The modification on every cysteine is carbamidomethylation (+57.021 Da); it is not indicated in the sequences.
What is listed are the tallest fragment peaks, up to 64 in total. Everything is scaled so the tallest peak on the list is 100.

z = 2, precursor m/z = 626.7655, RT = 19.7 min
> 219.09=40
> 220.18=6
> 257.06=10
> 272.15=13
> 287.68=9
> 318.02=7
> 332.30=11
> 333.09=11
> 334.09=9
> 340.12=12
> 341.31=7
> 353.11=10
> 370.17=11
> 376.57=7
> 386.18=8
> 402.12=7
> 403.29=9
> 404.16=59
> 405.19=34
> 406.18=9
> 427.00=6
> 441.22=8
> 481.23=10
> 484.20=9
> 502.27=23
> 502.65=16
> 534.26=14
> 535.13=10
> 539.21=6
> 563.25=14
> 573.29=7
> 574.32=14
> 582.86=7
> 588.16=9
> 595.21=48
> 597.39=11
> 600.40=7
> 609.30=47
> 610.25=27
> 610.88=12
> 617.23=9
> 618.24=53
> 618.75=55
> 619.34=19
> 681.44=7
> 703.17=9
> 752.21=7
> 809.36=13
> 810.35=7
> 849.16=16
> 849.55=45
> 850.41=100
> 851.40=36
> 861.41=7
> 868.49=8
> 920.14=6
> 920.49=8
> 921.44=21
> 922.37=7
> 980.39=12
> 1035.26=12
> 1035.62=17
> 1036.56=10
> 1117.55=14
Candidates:
  M(+15.99)ANAPSMSEGNK: 0.99
Modified residues: oxidation on M1
Theoretical neutral mass: 1251.5224 Da
Mass error: -4.7 ppm
Explained intensity: 30%
Cleavages seen: 6 of 11
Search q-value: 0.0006
Precursor neutral mass: 1251.516 Da
Order taken from the database: M1-A2, S8-K12
Ion assignments:
b(2) 219.09
b(3) 333.09
y(7)(2+) 376.57
b(4)-18 386.18
b(4) 404.16
b(5)-17 484.20
y(5) 534.26
b(6) 588.16
prec-18(2+) 618.24
prec-17(2+) 618.75
y(7) 752.21
y(8) 849.55
y(9) 920.49

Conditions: Sample origin: Prymnesium parvum. Enzyme: trypsin. Acquisition: CID on Orbitrap Fusion. Fragment m/z values are accurate only to about 0.5.